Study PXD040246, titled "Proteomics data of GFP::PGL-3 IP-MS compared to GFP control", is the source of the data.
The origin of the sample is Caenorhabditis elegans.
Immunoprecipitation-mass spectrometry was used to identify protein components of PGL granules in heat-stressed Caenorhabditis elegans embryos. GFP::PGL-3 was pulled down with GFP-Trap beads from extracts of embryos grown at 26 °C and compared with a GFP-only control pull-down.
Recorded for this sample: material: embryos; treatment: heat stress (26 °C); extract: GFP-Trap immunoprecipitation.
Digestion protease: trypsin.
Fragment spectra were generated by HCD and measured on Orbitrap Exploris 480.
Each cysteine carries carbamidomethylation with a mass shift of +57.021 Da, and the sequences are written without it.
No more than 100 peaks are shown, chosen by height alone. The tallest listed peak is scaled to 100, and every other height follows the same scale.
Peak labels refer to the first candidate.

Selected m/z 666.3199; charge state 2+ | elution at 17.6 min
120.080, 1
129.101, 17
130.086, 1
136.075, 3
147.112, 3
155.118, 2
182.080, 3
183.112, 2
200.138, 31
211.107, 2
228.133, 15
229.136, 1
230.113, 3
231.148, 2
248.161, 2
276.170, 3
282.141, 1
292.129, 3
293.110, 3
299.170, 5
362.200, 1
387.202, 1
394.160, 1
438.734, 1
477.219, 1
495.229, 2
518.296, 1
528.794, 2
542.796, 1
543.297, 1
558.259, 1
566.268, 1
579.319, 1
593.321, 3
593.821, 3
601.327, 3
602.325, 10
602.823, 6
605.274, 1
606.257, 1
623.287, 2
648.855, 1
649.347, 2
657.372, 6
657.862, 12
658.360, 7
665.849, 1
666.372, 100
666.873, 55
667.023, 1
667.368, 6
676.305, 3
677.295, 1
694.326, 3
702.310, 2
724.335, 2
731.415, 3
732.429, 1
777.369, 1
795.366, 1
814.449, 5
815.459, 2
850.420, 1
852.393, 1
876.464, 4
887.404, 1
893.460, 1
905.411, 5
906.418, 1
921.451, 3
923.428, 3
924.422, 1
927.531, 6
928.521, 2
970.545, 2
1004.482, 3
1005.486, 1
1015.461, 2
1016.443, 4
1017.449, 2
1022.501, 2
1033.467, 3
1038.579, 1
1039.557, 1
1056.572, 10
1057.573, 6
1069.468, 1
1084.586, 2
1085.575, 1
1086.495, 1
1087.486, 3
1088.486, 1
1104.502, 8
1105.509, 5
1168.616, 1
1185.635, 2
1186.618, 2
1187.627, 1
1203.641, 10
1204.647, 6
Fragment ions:
ion	m/z
y(1)	182.080
y(6)	676.305
y(8)	905.411
y(9)	1033.467
y(10)	1104.502
b(2)	228.133
b(3)	299.170
b(8)	850.420
b(9)	921.451
b(10)	1022.501
y(2)-H2O	292.129
y(2)-NH3	293.110
y(3)-NH3	394.160
y(8)-H2O	887.404
y(9)-H2O	1015.461
y(9)-NH3	1016.443
y(10)-H2O	1086.495
y(10)-NH3	1087.486
b(2)-NH3	211.107
b(3)-NH3	282.141
b(10)-H2O	1004.482
a(2)	200.138
a(9)	893.460
int(GAT)	230.113
int(QTQH)	495.229
imm. Y	136.075
b(2) iso1	229.136
y(8) iso1	906.418
b(10)-H2O iso1	1005.486
y(9)-NH3 iso1	1017.449
y(10)-NH3 iso1	1088.486
y(10) iso1	1105.509
Assignment: NLAQTQHGATQY
Confidence in the match: 0.99
Next best: none
Theoretical neutral mass: 1330.6266 Da
Precursor error: -1.0 ppm
Intensity explained: 26%
Cleavages seen: 8 of 11
Source protein: T-complex protein 1 subunit delta (cct-4, P47208)
Residues: 438-449
Taxon: Caenorhabditis elegans
Neutral mass: 1330.625 Da
Termini: one end was not made by the enzyme